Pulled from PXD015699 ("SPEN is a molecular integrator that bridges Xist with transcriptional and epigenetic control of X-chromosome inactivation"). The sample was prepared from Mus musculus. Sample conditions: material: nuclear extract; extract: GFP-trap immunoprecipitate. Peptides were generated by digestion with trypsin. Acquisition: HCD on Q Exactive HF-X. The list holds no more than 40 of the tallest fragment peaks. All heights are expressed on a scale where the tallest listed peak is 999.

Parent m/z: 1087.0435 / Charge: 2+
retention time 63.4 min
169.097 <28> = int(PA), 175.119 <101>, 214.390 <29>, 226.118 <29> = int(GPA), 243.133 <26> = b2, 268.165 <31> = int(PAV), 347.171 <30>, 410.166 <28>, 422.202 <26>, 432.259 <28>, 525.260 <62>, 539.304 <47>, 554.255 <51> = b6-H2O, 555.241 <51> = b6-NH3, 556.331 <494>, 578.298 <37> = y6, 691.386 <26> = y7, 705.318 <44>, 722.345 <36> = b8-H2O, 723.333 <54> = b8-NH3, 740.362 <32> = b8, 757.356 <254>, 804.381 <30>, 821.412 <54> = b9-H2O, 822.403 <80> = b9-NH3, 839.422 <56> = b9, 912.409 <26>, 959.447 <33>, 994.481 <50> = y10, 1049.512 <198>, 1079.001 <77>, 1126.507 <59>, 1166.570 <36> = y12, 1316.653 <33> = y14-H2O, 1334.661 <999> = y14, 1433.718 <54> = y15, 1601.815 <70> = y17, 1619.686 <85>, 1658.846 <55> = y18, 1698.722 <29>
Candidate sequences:
#1 ELASNGPAVPATASSEIMASAAK | 90%
PTMs: none | Calculated monoisotopic mass: 2172.0732 Da | Precursor error: -0.4 ppm | Matched intensity: 53% | Cleavages seen: 9 of 22 | From protein: E3 ubiquitin-protein ligase Topors (Topors, Q80Z37) | Taxon: Mus musculus | Precursor neutral mass: 2172.072 Da | Stretches of unproven order: E1-L2, A3-N5, P7-A8, P10-A11, T12-A13, S14-E16, M18-K23